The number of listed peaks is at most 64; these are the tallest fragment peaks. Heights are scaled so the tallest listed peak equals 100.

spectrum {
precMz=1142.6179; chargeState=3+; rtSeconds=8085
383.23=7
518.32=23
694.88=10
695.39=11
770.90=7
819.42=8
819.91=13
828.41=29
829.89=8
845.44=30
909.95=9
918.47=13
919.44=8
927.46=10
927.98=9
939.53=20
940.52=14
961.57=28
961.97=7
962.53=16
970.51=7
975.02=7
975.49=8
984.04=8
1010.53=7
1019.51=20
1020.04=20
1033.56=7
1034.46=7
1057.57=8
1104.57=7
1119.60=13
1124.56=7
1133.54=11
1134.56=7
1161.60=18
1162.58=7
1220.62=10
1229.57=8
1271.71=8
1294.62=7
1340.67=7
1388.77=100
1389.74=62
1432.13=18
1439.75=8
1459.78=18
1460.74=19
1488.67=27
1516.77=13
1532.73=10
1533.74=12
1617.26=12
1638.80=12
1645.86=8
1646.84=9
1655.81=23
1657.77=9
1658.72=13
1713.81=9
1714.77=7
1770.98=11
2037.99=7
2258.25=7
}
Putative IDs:
- QRPIHLSFDIDAFDPTLAPATGTPVVGGLTYR	toss-up
Ions assigned:
* 383.23 = int(PTLA)
* 694.88 = y14^2+
* 695.39 = int(PIHLSF)
* 770.90 = b13^2+
* 819.42 = b14-18^2+
* 819.91 = b14-17^2+
* 828.41 = b14^2+
* 918.47 = b16-18^2+
* 927.46 = b16^2+
* 962.53 = b8-17
* 975.02 = b17-18^2+
* 975.49 = b17-17^2+
* 1010.53 = b18-18^2+
* 1019.51 = b18^2+
* 1119.60 = y11
* 1388.77 = y14
* 1459.78 = y15
* 1638.80 = b14-17
* 1655.81 = b14
* 1770.98 = y18

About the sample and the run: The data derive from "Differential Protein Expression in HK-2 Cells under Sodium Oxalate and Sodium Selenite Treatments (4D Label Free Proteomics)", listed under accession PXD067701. The sample derives from Homo sapiens. Digestion of the proteins employed trypsin. Which instrument and fragmentation? Q Exactive and HCD.